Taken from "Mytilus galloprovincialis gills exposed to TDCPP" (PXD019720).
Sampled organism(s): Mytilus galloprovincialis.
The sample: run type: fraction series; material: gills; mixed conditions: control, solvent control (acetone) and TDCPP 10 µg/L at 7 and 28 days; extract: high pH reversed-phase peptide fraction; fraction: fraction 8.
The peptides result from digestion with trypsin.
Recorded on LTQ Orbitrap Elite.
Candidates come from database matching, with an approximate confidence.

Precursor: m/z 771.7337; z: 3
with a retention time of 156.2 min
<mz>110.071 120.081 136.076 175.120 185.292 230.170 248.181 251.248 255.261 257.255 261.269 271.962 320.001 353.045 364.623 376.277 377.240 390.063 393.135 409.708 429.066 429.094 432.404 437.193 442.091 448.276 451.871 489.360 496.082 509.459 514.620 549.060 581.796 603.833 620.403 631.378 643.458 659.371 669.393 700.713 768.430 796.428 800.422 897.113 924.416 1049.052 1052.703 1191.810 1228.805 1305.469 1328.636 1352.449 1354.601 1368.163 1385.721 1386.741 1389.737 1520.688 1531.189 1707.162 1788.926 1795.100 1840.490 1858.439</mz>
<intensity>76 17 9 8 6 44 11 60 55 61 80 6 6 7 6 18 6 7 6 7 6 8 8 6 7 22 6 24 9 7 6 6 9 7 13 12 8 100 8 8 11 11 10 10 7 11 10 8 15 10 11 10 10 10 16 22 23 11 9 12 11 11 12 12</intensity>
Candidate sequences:
* (tmt)-FAPNHFSGYEQWMIK(tmt), probability 99%
Modifications: a TMT 6/10/11-plex tag on the N-terminus and a TMT 6/10/11-plex tag on K15
Calculated monoisotopic mass: 2312.1818 Da
Precursor error: -1.1 ppm
Matched intensity: 33%
Backbone bonds with an ion: 7 of 14
Source protein: Metalloendopeptidase (MGAL_10B038792, A0A8B6CNH6)
Taxon: Mytilus galloprovincialis
Observed mass: 2312.179 Da
Fragment ions:
- 659.371: b4
- 110.071: H immonium
- 230.170: whole tag
- 489.360: y2
- 448.276: b2
- 376.277: y1
- 120.081: F immonium
- 620.403: y3
- 631.378: a4
- 796.428: b5
- 136.076: Y immonium
- 377.240: b1